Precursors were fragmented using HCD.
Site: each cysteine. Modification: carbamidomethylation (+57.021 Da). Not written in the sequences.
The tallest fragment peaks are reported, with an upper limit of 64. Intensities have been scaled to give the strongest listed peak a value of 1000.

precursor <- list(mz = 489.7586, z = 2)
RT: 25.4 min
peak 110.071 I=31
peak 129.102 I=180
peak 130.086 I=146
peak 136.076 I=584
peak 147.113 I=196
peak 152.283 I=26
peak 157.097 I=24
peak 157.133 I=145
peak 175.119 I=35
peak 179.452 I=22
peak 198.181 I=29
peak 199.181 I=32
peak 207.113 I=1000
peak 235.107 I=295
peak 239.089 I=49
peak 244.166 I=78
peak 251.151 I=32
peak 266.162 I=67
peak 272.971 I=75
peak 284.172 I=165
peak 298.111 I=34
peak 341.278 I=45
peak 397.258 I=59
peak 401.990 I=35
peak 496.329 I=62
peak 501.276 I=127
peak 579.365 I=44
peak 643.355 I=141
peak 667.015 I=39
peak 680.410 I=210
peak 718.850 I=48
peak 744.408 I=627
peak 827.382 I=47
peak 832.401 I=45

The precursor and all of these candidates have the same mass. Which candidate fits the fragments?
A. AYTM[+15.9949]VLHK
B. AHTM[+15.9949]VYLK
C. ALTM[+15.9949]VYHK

A
The b and y ions that match come to 8 for A, 2 for B and 3 for C.

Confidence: near certain, 99%
Fragment matches: immonium H 110.07, y1-H2O 129.10, y1-NH3 130.09, immonium Y 136.08, y1 147.11, a2 207.11, b2 235.11, int(LH) 251.15, y2-H2O 266.16, y2 284.17, y3 397.26, y4 496.33, y5-CH4SO 579.37, y5 643.36, y6-CH4SO 680.41, y6 744.41, b7 832.40